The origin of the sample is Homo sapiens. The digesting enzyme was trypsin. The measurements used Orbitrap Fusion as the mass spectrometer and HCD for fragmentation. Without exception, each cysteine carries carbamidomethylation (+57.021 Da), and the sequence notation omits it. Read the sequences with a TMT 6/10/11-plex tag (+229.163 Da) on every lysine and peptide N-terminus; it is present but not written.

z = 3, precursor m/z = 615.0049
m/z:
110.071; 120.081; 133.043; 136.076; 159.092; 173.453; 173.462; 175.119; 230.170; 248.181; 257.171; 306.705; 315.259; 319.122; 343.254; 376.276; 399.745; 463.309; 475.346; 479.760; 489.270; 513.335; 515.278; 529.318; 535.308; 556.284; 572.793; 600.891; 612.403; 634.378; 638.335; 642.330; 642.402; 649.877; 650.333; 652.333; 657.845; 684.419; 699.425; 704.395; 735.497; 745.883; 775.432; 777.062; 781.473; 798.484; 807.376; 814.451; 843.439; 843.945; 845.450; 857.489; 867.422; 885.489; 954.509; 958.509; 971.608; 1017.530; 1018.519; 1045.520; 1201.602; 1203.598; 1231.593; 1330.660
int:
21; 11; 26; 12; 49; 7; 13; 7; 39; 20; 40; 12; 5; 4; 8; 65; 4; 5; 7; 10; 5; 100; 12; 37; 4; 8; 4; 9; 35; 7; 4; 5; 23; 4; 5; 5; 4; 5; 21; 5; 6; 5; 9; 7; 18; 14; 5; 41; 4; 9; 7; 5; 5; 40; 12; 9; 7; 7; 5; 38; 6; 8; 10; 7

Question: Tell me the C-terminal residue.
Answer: It is lysine (K).

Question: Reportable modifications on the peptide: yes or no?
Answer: Yes. The peptide carries the following: deamidation on N6.

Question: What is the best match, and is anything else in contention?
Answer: IADLGN[+0.9840]ACWVHK
Confidence in the match: very strong

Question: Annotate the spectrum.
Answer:
m/z 376.276: y1
m/z 513.335: y2
m/z 257.171: y2^2
m/z 612.403: y3
m/z 306.705: y3^2
m/z 798.484: y4
m/z 399.745: y4^2
m/z 958.509: y5
m/z 479.760: y5^2
m/z 515.278: y6^2
m/z 572.793: y7^2
m/z 1201.602: y8
m/z 657.845: y9^2
m/z 343.254: b1
m/z 529.318: b3
m/z 642.402: b4
m/z 699.425: b5
m/z 814.451: b6
m/z 885.489: b7
m/z 1045.520: b8
m/z 1231.593: b9
m/z 1330.660: b10
m/z 315.259: a1
m/z 857.489: a7
m/z 1017.530: a8
m/z 1203.598: a9
m/z 110.071: immonium H
m/z 133.043: immonium C(cam)
m/z 159.092: immonium W
m/z 230.170: tag ion

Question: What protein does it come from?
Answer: SRSF protein kinase 1 (SRPK1, Q96SB4), residues 495 to 506 (not unique: other genes encoding it, 2).

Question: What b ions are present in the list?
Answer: b1, b3, b4, b5, b6, b7, b8, b9 and b10.

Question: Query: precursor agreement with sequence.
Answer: By calculation the m/z is 615.0027, which means an error of +3.5 ppm.

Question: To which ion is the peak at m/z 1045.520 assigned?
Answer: Assignment for m/z 1045.520: b8, i.e. the first 8 residues (IADLGNAC), charge 1+.